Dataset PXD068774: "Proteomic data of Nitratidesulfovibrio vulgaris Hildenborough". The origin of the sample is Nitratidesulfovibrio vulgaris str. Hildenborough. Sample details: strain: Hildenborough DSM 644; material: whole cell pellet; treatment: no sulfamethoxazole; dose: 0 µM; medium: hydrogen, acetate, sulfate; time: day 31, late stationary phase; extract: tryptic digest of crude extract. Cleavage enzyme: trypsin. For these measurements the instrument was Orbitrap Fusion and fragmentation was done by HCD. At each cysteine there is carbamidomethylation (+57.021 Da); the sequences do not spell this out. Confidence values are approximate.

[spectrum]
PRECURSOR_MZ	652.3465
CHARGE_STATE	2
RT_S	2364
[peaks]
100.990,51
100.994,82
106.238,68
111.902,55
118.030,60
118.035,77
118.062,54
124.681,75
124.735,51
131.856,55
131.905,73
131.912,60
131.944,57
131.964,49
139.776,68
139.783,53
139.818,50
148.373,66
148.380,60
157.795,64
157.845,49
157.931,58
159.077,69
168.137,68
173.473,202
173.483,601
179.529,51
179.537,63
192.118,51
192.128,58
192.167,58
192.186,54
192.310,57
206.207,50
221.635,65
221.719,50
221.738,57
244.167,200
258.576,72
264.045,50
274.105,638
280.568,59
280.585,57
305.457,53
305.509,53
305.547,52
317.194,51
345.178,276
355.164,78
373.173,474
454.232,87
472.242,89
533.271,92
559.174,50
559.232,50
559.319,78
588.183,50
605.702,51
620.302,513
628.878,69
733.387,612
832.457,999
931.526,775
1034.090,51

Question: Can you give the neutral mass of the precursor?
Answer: Computed: 1302.678 Da. Method: (m/z − 1.00728) × 2.

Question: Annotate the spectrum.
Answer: 317.194 y3 | 533.271 y5 | 620.302 y6 | 733.387 y7 | 832.457 y8 | 931.526 y9 | 159.077 b2 | 274.105 b3 | 373.173 b4 | 472.242 b5 | 355.164 b4-H2O | 454.232 b5-H2O | 345.178 a4

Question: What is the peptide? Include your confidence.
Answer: SADVVVLSSEAAR [99%]

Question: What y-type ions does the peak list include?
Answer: y3, y5, y6, y7, y8 and y9.

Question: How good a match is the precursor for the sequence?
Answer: The computed m/z is 652.3462; the error is therefore +0.4 ppm.